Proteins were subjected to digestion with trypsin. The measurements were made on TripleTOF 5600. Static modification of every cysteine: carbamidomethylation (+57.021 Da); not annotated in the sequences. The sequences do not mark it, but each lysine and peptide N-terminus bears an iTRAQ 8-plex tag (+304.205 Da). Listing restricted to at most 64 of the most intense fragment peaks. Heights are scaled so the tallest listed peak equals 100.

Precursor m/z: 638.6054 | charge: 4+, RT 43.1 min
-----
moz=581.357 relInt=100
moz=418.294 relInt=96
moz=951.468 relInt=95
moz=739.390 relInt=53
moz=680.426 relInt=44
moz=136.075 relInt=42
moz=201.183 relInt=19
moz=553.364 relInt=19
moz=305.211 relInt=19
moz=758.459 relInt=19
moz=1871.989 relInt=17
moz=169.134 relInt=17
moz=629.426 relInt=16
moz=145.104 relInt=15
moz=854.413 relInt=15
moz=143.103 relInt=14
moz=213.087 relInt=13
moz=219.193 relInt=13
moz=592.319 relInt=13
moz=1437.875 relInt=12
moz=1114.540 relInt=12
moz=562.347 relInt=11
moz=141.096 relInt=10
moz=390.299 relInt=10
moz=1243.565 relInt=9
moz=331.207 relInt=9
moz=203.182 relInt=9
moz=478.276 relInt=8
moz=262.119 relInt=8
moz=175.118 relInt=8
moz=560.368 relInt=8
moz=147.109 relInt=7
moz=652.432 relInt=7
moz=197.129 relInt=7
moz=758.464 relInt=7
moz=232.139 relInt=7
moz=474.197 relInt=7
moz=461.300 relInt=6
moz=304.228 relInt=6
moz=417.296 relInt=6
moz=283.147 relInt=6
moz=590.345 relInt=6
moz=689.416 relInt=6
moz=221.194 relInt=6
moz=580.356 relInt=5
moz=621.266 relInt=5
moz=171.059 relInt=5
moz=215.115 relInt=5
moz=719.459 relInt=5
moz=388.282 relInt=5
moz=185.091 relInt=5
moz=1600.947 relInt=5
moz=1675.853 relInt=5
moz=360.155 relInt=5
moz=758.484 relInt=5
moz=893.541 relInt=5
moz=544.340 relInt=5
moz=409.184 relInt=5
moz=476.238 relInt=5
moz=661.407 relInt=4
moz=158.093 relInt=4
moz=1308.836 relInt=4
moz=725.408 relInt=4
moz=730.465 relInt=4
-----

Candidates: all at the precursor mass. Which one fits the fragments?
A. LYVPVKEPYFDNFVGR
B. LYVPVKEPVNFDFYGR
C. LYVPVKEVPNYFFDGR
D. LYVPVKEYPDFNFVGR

Candidate D: LYVPVKEYPDFNFVGR.

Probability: 99%
Fragment ions:
ion	m/z
y1	175.118
y2	232.139
y3	331.207
y4	478.276
y5	592.319
y6	739.390
y7	854.413
y8	951.468
y8++	476.238
y9	1114.540
y10	1243.565
y11	1675.853
y13	1871.989
b1	418.294
b2	581.357
b3	680.426
b6	1308.836
b7	1437.875
b7++	719.459
b8	1600.947
y1-NH3	158.093
y2-NH3	215.115
a1	390.299
a2	553.364
a3	652.432
VP-CO internal	169.134
PD-CO internal	185.091
VP internal	197.129
PD internal	213.087
FN internal	262.119
PDF internal	360.155
FNF internal	409.184
PDFN internal	474.197
KE-H2O internal	544.340
KE internal	562.347
PDFNF internal	621.266
PVK internal	629.426
KEY internal	725.408
PVKE internal	758.464
imm Y	136.075
cleaved tag	305.211